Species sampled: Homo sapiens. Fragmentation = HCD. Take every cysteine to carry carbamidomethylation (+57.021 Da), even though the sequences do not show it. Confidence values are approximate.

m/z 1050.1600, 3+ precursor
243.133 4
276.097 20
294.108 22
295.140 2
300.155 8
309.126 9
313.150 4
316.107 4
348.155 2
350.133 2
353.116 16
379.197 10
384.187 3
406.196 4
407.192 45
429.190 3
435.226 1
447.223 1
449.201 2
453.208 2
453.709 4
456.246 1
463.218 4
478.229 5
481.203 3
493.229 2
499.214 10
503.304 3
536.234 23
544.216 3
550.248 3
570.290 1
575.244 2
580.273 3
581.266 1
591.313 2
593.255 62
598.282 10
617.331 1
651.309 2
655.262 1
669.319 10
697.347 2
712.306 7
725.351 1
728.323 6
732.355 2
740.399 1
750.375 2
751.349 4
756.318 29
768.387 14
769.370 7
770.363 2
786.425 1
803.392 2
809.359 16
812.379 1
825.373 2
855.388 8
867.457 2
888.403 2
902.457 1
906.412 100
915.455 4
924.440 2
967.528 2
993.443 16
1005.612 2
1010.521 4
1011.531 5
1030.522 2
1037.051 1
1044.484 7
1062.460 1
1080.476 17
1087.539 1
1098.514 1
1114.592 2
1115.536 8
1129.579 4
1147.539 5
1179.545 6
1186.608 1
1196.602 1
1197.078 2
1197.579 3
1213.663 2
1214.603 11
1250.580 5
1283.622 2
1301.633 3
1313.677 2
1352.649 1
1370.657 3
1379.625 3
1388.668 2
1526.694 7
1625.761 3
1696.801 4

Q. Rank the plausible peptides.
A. [Carbamyl]-SYIEGYVPSQADVAVFEAVSSPPPADLCH
Confidence in the match: very strong, 99%

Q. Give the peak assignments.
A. 243.133 = internal IE, 276.097 = b2-H2O, 294.108 = b2, 295.140 = internal PSQ-H2O, 300.155 = internal IEG, 313.150 = internal PSQ, 316.107 = y2, 348.155 = internal FEA, 350.133 = internal EGY, 379.197 = a3, 384.187 = internal PSQA, 406.196 = internal YIE, 407.192 = b3, 429.190 = y3, 447.223 = internal YVPS, 449.201 = internal EGYV, 453.709 = y8++, 463.218 = internal YIEG, 478.229 = internal PPPAD, 499.214 = internal PSQAD, 536.234 = b4, 544.216 = y4, 575.244 = b5-H2O, 581.266 = y11-H2O++, 591.313 = internal PPPADL, 593.255 = b5, 598.282 = internal PSQADV, 712.306 = y6, 728.323 = a6, 756.318 = b6, 809.359 = y7, 855.388 = b7, 888.403 = y8-H2O, 906.412 = y8, 993.443 = y9, 1044.484 = precursor-NH3+++, 1062.460 = y10-H2O, 1080.476 = y10, 1147.539 = y22++, 1179.545 = y11, 1197.078 = y23++, 1197.579 = y23++ 13C, 1250.580 = y12, 1379.625 = y13, 1526.694 = y14, 1625.761 = y15, 1696.801 = y16